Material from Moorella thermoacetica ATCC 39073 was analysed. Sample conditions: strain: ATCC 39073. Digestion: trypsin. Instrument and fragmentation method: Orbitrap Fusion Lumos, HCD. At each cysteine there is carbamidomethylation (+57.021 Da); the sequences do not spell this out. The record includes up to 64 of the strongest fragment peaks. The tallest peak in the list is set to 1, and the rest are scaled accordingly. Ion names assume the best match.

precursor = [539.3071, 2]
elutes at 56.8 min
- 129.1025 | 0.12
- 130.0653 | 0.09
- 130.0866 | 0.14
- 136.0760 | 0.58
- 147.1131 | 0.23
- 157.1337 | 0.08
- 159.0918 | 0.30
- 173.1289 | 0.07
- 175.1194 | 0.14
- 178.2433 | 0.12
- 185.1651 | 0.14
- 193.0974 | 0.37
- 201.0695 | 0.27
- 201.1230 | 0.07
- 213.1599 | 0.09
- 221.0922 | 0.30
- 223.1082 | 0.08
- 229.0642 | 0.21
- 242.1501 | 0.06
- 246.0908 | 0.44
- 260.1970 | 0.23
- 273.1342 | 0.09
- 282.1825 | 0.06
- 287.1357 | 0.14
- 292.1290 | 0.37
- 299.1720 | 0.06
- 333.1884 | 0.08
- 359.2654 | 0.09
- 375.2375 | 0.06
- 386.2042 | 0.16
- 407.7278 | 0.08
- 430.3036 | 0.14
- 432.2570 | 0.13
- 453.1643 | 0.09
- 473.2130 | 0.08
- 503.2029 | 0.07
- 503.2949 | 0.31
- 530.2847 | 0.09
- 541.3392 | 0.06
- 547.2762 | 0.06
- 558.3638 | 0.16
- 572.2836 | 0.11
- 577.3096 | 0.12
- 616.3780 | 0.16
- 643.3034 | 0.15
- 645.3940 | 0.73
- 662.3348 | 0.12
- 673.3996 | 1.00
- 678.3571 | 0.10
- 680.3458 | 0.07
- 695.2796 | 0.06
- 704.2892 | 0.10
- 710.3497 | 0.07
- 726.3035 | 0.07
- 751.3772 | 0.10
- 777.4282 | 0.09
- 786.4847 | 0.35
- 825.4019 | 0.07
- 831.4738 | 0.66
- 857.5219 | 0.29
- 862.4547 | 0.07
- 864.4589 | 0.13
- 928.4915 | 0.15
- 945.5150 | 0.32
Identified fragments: y7 (673.3996); immonium Y (136.0760); a2 (193.0974); b3 (292.1290); y8 (786.4847); y5 (503.2949); b2 (221.0922); y9 (857.5219); y6 (616.3780); y1 (175.1194); y4 (432.2570); y3 (333.1884); int. ALG (242.1501)
First choice: GYALGLAVASR
Probability correct: 0.99
Elemental formula: C48H80N14O14
Calculated monoisotopic mass: 1076.5978 Da
Explained intensity: 36%
Bonds covered: 8 of 10
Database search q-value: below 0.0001
Precursor neutral mass: 1076.600 Da
Order not fixed by the main ion series: G1-Y2, A9-S10
Apparently also in the isolation window: MNWSQAVIK (2+), giving y1 (147.1131); b2 (246.0908); y2 (260.1970); y3 (359.2654); y4 (430.3036); y5 (558.3638); y6 (645.3940); y7 (831.4738); y8 (945.5150)